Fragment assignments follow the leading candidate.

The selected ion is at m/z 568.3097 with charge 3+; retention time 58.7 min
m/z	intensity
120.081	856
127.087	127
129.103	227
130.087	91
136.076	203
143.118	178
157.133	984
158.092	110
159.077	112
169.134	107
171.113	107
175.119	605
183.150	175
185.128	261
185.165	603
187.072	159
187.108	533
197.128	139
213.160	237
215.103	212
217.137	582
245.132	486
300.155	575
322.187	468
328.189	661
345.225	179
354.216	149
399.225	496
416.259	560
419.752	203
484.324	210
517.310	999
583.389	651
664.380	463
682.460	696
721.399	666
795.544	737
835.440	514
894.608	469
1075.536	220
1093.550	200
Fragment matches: y1 at 175.119, y3 at 345.225, y4 at 416.259, y5 at 517.310, y6 at 664.380, y7 at 721.399, y8 at 835.440, b2 at 185.128, b3 at 300.155, b4 at 399.225, y1-NH3 at 158.092, a2 at 157.133, int VA-CO at 143.118, int AD-CO at 159.077, int VA at 171.113, int VL-CO at 185.165, int AD at 187.072, int DV-CO at 187.108, int VL at 213.160, int DV at 215.103, int IDV at 328.189, Imm-F at 120.081
ID: AIDVLVADANGFTAGLR (0.99)
Intensity explained: 62%
Backbone bonds with an ion: 10 of 16
Source protein: Microtubule cross-linking factor 2 (MTCL2, O94964)
Position in protein: 666-682
Precursor neutral mass: 1701.907 Da

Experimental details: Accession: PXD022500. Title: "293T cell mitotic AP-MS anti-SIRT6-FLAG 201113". Taxonomy: Homo sapiens. The study asks how SIRT6 and the anaphase-promoting complex (APC/C) regulate each other during mitosis. HEK293T cells stably expressing FLAG-tagged SIRT6 or an empty vector were arrested in mitosis with paclitaxel, and anti-FLAG immunoprecipitates were analysed by affinity purification mass spectrometry to find SIRT6 interaction partners. Paclitaxel-arrested 293T cells lysed, anti-FLAG immunoprecipitation, SDS-PAGE, in-gel tryptic digestion; nano-LC C18 120 min gradient, Q Exactive HF-X DDA, ion trap CID MS/MS; Sequest HT/Proteome Discoverer and SAINT scoring. Sample details: strain: HEK293T; material: cells; treatment: paclitaxel (mitotic arrest); time: mitosis; medium: DMEM with 10% fetal bovine serum; extract: anti-FLAG immunoprecipitation, in-gel digest. Enzyme used for proteolysis: trypsin. MS2 fragmentation method: HCD.